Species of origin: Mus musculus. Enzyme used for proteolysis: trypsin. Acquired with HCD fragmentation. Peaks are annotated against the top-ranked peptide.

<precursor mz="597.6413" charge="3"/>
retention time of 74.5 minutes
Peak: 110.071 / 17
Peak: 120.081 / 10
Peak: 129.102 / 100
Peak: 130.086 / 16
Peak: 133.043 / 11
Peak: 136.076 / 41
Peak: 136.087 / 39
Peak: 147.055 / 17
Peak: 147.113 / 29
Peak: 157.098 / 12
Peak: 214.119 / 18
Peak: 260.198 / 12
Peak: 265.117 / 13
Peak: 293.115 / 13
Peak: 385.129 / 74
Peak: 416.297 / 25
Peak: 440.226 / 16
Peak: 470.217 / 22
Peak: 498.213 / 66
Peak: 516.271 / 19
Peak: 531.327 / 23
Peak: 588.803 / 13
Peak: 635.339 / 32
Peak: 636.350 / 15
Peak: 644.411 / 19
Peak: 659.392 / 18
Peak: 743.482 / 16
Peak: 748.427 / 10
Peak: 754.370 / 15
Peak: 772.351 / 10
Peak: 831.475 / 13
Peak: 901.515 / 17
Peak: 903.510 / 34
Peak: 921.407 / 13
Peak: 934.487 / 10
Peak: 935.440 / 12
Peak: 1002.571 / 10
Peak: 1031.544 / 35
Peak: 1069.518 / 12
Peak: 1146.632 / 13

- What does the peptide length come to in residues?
  Residue count: 17.

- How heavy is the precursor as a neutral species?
  Mass (neutral) 1789.902 Da, computed as (m/z − 1.00728) × 3.

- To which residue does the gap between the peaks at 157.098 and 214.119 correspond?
  Subtraction gives 57.021, which matches the residue mass of glycine (G) (57.021).

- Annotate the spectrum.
  y1 +K: 147.113
y3 +LR: 416.297
y4 +D: 531.327
y5 +L: 644.411
y6 +V: 743.482
y7 +C(+57.02): 903.510
y8 +V: 1002.571
y10 +GS: 1146.632
b1 +(+57.02)-V: 157.098
b2 +G: 214.119
y1-NH3: 130.086
a1: 129.102
imm C(cam): 133.043

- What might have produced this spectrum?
  (+57.02)-VGASASDGSVC(+57.02)VLDLRK
P(correct): 0.85

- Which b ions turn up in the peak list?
  b1 and b2.

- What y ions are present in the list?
  y1, y3, y4, y5, y6, y7, y8 and y10.

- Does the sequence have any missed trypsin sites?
  Yes; the enzyme missed 1, after R16.